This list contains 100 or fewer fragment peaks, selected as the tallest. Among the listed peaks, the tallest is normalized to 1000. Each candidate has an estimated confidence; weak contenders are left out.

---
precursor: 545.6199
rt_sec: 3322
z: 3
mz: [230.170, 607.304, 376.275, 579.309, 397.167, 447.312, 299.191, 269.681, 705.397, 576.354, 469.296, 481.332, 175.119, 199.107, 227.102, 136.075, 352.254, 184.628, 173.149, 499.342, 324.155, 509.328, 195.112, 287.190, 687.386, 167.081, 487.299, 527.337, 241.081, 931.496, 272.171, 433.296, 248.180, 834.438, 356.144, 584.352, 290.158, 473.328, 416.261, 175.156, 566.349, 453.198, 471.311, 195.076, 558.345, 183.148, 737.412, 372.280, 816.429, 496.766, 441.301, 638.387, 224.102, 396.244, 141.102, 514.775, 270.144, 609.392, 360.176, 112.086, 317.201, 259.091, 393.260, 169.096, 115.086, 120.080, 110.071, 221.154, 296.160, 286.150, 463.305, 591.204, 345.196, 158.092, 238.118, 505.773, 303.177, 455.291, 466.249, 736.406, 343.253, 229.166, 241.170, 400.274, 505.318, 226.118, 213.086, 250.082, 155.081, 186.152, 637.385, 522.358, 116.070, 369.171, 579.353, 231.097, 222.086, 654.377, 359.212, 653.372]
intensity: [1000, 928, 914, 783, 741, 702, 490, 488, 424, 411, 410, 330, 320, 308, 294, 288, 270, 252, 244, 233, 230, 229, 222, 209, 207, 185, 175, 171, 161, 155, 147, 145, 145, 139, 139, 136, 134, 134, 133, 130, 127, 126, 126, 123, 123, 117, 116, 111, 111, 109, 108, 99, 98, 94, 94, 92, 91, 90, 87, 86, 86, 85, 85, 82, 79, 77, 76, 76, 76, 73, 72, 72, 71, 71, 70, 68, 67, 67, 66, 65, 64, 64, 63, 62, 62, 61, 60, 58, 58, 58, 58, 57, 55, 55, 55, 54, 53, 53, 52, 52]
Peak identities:
376.275 → y1
447.312 → y2
576.354 → y3
705.397 → y4
834.438 → y5
931.496 → y6
466.249 → y6^2+
514.775 → y7^2+
397.167 → b1
607.304 → b3
558.345 → y3-18
687.386 → y4-18
816.429 → y5-18
505.773 → y7-18^2+
396.244 → b2-98
509.328 → b3-98
369.171 → a1
579.309 → a3
324.155 → PPE internal
356.144 → PEE internal
453.198 → PPEE internal
230.170 → intact tag
Proposed sequence: [+229.1629]-S[+79.9663]PLPPEEEAK[+229.1629] [high]
Chemical formula: C64[13C]8H118N13[15N]2O25P; Calculated monoisotopic mass: 1633.8370 Da; Error: +0.5 ppm; Bond coverage: 8 of 9; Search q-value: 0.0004; From protein: Heterogeneous nuclear ribonucleoprotein U-like protein 2 (HNRNPUL2, Q1KMD3); Position in protein: 228-237; Order taken from the database: P2-L3

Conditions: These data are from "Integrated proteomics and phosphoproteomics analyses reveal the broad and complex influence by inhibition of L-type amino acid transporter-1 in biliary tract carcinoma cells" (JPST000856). Material from Homo sapiens was analysed. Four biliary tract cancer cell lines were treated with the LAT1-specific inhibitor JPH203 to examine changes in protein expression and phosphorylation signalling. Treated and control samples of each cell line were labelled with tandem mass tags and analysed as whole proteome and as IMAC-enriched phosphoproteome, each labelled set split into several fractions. Experimental condition: strain: KKU-055; material: biliary tract cancer cells; extract: IMAC phosphopeptide enrichment. Proteins were digested with trypsin. The peptides were measured on Q Exactive.